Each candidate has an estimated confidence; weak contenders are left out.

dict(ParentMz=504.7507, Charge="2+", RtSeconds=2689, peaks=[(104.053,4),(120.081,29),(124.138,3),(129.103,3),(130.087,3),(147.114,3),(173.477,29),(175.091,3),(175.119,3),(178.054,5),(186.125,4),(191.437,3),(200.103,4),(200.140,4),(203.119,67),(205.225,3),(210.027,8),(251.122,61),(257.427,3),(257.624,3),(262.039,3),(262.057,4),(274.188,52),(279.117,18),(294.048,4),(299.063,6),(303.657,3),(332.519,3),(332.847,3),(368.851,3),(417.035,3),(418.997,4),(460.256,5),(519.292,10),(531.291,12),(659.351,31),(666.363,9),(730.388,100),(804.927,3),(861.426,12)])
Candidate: FMAGAAADVR
Match confidence: almost certain
Alternative assignments: none in contention
PTMs: none
Elemental formula: C43H69N13O13S
Theoretical neutral mass: 1007.4859 Da
Precursor mass error: +1.0 ppm
Bonds covered: 7 of 9
Measured neutral mass: 1007.487 Da
What each peak is:
- imm. M, 104.053
- imm. F, 120.081
- y1, 175.119
- int. AGA, 200.103
- a2, 251.122
- y2, 274.188
- b2, 279.117
- y4, 460.256
- y5, 531.291
- y7, 659.351
- y8, 730.388
- y9, 861.426

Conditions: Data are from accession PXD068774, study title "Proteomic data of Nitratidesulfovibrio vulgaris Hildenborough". Sample species: Nitratidesulfovibrio vulgaris str. Hildenborough. Sample conditions: strain: Hildenborough DSM 644; material: whole cell pellet; treatment: no sulfamethoxazole; dose: 0 µM; medium: hydrogen, acetate, sulfate; time: day 31, late stationary phase; extract: tryptic digest of crude extract. Digestion protease: trypsin. Spectra were recorded on Orbitrap Fusion using HCD fragmentation.